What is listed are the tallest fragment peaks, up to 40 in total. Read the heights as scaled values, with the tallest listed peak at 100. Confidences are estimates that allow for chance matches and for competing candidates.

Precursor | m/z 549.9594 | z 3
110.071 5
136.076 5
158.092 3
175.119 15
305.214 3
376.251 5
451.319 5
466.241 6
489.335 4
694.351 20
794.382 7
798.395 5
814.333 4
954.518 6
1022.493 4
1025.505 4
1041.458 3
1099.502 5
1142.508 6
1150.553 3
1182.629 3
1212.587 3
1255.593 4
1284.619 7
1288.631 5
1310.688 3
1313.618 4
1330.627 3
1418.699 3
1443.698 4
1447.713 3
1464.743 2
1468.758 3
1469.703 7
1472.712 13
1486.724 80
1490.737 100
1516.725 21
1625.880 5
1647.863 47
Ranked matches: {"[+304.2071]-AITNLDVEQYR with a sodium ion in place of a proton (+21.982 Da); the site is not settled": "90%"}
Protein: Glycerol-3-phosphate dehydrogenase, mitochondrial (Gpd2, P35571); Organism: Rattus norvegicus; Precursor neutral mass: 1646.856 Da
Ions assigned: 136.076 = imm Y; 158.092 = y1-NH3; 175.119 = y1; 305.214 = tag ion; 376.251 = b1; 466.241 = y3; 489.335 = b2; 694.351 = y5; 814.333 = y6-NH3; 954.518 = b6; 1041.458 = y8-NH3; 1142.508 = y9-NH3; 1182.629 = b8; 1255.593 = y10-NH3; 1310.688 = b9; 1647.863 = p

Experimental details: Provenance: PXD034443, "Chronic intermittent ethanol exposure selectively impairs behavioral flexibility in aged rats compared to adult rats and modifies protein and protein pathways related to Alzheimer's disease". In terms of species, the sample is from Rattus norvegicus. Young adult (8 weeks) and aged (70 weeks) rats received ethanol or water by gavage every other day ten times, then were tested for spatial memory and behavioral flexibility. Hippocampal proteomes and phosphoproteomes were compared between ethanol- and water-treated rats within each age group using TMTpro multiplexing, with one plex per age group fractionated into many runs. Sample conditions: material: hippocampus; time: aged (70 weeks old at start); tmt mix: ethanol gavage and water gavage rats; fraction: 22. The peptides result from digestion with trypsin. Note that the instrument was Q Exactive HF.